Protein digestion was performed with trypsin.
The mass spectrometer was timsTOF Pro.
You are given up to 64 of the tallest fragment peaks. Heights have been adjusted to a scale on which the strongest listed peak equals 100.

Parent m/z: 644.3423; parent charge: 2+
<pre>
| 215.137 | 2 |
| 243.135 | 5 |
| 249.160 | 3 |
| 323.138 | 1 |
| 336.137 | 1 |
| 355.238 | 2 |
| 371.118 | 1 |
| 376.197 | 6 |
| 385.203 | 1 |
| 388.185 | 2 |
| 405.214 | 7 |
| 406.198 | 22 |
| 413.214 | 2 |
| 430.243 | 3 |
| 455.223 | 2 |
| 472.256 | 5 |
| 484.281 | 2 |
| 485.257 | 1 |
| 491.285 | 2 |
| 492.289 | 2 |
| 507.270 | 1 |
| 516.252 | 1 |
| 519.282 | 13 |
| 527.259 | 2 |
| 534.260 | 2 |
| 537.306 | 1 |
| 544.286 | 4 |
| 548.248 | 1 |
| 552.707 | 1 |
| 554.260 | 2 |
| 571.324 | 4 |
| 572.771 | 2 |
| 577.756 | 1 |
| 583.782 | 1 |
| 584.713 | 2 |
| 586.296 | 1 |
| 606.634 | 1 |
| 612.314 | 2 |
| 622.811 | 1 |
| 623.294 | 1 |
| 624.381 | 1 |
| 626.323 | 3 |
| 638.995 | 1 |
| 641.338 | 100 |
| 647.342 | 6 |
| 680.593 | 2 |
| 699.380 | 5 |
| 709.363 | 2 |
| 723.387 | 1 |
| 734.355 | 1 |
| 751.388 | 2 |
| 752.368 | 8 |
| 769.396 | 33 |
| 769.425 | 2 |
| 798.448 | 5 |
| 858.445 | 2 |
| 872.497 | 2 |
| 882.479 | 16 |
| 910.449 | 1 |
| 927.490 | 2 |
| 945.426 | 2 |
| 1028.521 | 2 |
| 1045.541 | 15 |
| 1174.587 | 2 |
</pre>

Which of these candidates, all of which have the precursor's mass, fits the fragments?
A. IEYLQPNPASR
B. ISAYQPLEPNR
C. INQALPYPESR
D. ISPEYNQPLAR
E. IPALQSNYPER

Final answer: A, IEYLQPNPASR. Count the b and y ions that match: 13 for A, 2 for B, 1 for C, 2 for D and 1 for E.

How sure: 0.99
Fragment ions: 641.338 -> y6, 769.396 -> y7, 406.198 -> b3, 882.479 -> y8, 1045.541 -> y9, 519.282 -> b4, 752.368 -> y7-NH3, 405.214 -> YLQ internal, 376.197 -> y7-H2O²⁺, 647.342 -> b5, 243.135 -> b2, 544.286 -> y5, 430.243 -> y4, 751.388 -> y7-H2O, 388.185 -> b3-H2O, 534.260 -> EYLQ internal, 1174.587 -> y10, 527.259 -> y5-NH3, 413.214 -> y4-NH3, 858.445 -> b7, 215.137 -> a2, 1028.521 -> y9-NH3, 491.285 -> a4, 385.203 -> y7²⁺